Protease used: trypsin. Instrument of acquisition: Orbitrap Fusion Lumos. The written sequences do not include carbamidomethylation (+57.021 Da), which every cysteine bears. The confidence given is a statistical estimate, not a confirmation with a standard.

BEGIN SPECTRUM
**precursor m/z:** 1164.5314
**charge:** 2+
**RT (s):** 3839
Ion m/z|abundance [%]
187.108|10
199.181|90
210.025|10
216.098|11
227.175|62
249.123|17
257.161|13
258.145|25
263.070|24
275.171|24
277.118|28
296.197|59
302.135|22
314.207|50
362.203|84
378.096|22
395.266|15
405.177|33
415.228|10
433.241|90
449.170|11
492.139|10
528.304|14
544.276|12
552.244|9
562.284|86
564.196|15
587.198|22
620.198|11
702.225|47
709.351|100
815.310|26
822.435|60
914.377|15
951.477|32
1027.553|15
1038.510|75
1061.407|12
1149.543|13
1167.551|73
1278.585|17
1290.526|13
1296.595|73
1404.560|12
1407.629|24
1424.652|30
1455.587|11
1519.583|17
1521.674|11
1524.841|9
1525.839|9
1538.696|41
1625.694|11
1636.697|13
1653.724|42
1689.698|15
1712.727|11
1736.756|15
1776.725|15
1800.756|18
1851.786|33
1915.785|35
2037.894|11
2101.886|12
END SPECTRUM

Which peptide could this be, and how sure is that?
{"IISVDM[+15.9949]DNQEESELFEASQK": "99%"}

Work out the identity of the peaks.
187.108: int(SV), 199.181: a2, 216.098: int(SQ), 227.175: b2, 249.123: int(FE-CO), 257.161: y2-H2O, 258.145: y2-NH3, 263.070: int(DM[+15.9949]), 275.171: y2, 277.118: int(FE), 296.197: b3-H2O, 302.135: int(SVD), 314.207: b3, 362.203: y3, 378.096: int(DM[+15.9949]D), 395.266: b4-H2O, 415.228: y4-H2O, 433.241: y4, 449.170: int(SVDM[+15.9949]), 492.139: int(DM[+15.9949]DN), 528.304: b5, 544.276: y5-H2O, 562.284: y5, 709.351: y6, 822.435: y7, 951.477: y8, 1038.510: y9, 1149.543: y10-H2O, 1167.551: y10, 1278.585: y11-H2O, 1296.595: y11, 1407.629: y12-NH3, 1424.652: y12, 1521.674: y13-NH3, 1538.696: y13, 1636.697: y14-NH3, 1653.724: y14, 1736.756: y15-CH4SO, 1800.756: y15, 1851.786: y16-CH4SO, 1915.785: y16, 2037.894: y18-CH4SO, 2101.886: y18